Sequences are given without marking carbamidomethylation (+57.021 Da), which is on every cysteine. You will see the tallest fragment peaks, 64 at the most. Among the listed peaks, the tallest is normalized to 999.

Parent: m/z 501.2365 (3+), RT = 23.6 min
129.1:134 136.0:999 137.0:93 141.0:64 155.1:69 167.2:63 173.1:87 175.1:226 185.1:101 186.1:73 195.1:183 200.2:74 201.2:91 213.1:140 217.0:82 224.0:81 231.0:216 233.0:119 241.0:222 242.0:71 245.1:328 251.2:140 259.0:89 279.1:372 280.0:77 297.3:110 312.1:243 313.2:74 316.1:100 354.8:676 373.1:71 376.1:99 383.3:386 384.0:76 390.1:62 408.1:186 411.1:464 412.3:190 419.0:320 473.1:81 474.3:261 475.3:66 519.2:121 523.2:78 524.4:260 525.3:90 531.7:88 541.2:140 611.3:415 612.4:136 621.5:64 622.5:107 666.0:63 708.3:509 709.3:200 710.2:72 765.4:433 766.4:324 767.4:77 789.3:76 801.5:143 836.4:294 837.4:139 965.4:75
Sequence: Q[Deamidated]EYDEAGPSIVHR
How sure: 0.90
Modified residues: deamidation on Q1
Formula: C64H96N18O24
Precursor mass error: +2.1 ppm
Intensity explained: 61%
Backbone bonds with an ion: 11 of 12
Neutral mass: 1500.688 Da
Fragment assignments:
ion	m/z
immonium Y	136.0
y(6) 2+	354.8
y(6)	708.3
y(3)	411.1
y(7)	765.4
y(5)	611.3
y(7) 2+	383.3
y(8) 2+	419.0
y(8)	836.4
y(9)-H2O 2+	474.3
y(4)	524.4
y(2)	312.1
y(1)	175.1
b(2)-H2O	241.0
a(2)	231.0
y(6) iso1	709.3
y(10) 2+	541.2
y(8) iso1	837.4
y(5) iso1	612.4
b(4)-H2O	519.2
y(11) 2+	622.5
y(4) iso1	525.3
b(2)	259.0
y(10)-H2O 2+	531.7
y(9)	965.4

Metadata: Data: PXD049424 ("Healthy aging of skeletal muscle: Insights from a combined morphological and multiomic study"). Sample: Homo sapiens. For digestion, trypsin was used. The fragmentation method was HCD, and the measurements were made on Orbitrap Fusion Lumos. MS2 resolution: low (0.5 m/z tolerance).